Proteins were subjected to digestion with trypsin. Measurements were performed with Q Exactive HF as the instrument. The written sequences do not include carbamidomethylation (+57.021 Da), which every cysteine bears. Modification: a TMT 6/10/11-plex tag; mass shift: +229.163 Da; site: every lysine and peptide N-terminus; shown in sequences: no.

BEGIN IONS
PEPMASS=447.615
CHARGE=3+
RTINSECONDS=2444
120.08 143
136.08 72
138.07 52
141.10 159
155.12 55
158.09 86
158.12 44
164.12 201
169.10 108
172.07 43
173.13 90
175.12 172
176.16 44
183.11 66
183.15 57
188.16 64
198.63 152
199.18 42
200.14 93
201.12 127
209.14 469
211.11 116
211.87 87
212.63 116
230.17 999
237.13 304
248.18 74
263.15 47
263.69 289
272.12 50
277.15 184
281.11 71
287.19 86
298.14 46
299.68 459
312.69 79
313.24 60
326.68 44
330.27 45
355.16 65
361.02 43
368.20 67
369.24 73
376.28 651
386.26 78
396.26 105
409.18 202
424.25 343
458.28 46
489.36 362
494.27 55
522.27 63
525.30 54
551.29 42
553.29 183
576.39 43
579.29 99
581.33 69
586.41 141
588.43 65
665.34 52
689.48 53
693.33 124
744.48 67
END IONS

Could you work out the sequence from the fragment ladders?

Given a precursor m/z of 447.615 and a charge of 3+, the neutral mass equals 1339.823 Da.

y fragments, read from the C-terminus, starting with one water and one proton (19.018):
y1 376.28: +357.26 = K(+229.16)
y2 489.36: +113.08 = L/I
y3 588.43: +99.07 = V
y4 689.48: +101.05 = T
Remaining mass between the last y ion and MH+: 651.35 = an unassigned stretch

b series, reading in from the N-terminus, initial value a proton (1.007):
b1 287.19: +286.18 = G with the terminal +229.16
b2 424.25: +137.06 = H
b3 553.29: +129.04 = E

Between the cleavages of b 553.29 and y 689.48, by the precursor mass: 99.07 = V

The peptide comes out as GHEVTVLK, calculated mass 1339.823 Da. Telling L from I takes more than these masses.

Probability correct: 99%
What each peak is:
mz,ion
212.63,b2++
230.17,intact tag
277.15,b3++
287.19,b1
326.68,b4++
368.20,b5-H2O++
376.28,y1
386.26,y5-NH3++
396.26,a2
424.25,b2
489.36,y2
525.30,a3
553.29,b3
588.43,y3
689.48,y4